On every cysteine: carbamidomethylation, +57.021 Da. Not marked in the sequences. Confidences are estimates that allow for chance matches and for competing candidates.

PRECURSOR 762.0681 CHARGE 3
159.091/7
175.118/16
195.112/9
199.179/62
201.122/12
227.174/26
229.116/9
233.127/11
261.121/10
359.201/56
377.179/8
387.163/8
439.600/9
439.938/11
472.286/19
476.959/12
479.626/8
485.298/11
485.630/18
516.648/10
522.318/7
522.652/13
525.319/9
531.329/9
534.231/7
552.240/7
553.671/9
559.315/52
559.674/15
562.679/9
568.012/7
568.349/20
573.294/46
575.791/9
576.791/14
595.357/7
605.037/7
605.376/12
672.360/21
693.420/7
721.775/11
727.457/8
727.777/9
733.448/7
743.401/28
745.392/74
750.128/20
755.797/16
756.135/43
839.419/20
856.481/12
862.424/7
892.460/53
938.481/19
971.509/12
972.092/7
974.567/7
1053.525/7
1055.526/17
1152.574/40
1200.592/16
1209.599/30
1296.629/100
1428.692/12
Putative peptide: LREPVDEVFDLDLAVPETAR, 0.99
Mods: none | Molecular formula: C101H162N26O34 | Calculated monoisotopic mass: 2283.1747 Da | Error: +3.4 ppm | From protein: Sterile alpha motif domain containing 14 (SAMD14, A0A5F8APV6) | Protein positions: 6-25 | Species: Macaca mulatta | Precursor neutral mass: 2283.182 Da | Order not fixed by the main ion series: L1-V5, D6-E7, F9-D10, P16-A19
Explained peaks: 1296.63: b11-NH3, 573.29: y5, 743.40: y7, 672.36: y6, 839.42: b7, 938.48: b8, 1055.53: b19++, 1200.59: b10, 175.12: y1, 856.48: y8, 1428.69: b12, 971.51: y9, 595.36: b5

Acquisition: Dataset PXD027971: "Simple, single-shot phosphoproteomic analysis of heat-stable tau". Species in the dataset: Macaca mulatta and Rattus norvegicus. Sample details: material: dorsolateral prefrontal cortex; time: 28.6 years of age; age group: aged; extract: heat-stable fraction, total lysate (unenriched). Proteins were digested with trypsin. Run on Q Exactive.